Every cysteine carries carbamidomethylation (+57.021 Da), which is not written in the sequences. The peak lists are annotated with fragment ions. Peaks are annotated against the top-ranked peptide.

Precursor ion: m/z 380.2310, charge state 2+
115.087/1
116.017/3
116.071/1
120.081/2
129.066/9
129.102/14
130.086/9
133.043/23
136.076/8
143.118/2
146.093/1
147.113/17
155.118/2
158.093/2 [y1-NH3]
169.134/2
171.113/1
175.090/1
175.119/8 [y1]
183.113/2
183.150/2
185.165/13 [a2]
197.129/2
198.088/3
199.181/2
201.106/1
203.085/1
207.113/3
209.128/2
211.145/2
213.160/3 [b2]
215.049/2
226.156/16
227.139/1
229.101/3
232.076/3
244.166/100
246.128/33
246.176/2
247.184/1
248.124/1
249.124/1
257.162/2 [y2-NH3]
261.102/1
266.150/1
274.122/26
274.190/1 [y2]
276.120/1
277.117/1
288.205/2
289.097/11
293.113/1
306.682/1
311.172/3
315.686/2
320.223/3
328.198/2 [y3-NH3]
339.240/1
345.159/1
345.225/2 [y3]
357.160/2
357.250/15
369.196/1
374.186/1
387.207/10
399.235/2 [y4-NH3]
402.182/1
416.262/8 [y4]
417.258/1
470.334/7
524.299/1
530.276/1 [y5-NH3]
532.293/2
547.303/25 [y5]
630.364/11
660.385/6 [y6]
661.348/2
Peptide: VLMAAVR [very high]
PTMs: none; Monoisotopic mass: 758.4473 Da; Mass error: +0.2 ppm; Explained intensity: 16%; Bonds covered: 6 of 6; Taxon: Mycobacterium tuberculosis; Measured neutral mass: 758.447 Da; Residues whose order the peaks leave open: none
Another precursor seems to contribute: GACLLPK (2+), giving b2 129.066 | y1 147.113 | y2 244.166 | b3 289.097 | y3 357.250 | b4 402.182 | y4 470.334 | y5 630.364

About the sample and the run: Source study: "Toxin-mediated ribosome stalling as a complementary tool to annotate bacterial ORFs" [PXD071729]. In terms of species, the sample is from Mycobacterium tuberculosis H37Rv. The digesting enzyme was trypsin. Instrument | Orbitrap Eclipse.